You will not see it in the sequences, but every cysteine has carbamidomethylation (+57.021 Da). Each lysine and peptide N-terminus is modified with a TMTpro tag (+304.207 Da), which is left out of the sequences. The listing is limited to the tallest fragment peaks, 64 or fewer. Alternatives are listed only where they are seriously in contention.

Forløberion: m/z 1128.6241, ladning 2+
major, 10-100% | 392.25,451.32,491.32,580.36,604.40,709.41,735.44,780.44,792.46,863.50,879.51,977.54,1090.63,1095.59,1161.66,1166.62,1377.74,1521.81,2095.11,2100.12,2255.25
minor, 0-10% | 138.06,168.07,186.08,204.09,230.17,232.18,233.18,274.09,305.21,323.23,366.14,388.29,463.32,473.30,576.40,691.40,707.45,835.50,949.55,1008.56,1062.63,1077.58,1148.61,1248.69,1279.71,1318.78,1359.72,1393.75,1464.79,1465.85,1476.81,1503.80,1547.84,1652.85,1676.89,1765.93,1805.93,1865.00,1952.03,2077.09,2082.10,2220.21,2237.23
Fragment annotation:
451.32	y1
580.36	y2
709.41	y3
780.44	y4
879.51	y5
1008.56	y6
1095.59	y7
1166.62	y8
1279.71	y9
1393.75	y10
1464.79	y11
1521.81	y12
1652.85	y13
1765.93	y14
1865.00	y15
392.25	b1
491.32	b2
604.40	b3
735.44	b4
792.46	b5
863.50	b6
977.54	b7
1090.63	b8
1161.66	b9
1248.69	b10
1377.74	b11
1476.81	b12
1547.84	b13
1676.89	b14
1805.93	b15
691.40	y3-H2O
1077.58	y7-H2O
1148.61	y8-H2O
1503.80	y12-H2O
473.30	b2-H2O
1359.72	b11-H2O
463.32	a2
576.40	a3
707.45	a4
835.50	a6
949.55	a7
1062.63	a8
305.21	whole tag
Candidates, best first:
#1 SVLMGANIASEVAEEK (99%)
Mods: only the fixed ones
Elemental formula: C85[13C]14H168N20[15N]4O32S
Matched intensity: 66%
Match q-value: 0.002
Protein's organism: Rattus norvegicus
Order not shown by the fragments: none

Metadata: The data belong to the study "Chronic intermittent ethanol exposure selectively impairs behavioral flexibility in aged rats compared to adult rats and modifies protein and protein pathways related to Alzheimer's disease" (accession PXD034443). Organism: Rattus norvegicus. Sample conditions: material: hippocampus; time: young adult (8 weeks old at start); tmt mix: ethanol gavage and water gavage rats; fraction: 2. Digest: trypsin. Recorded on Q Exactive HF.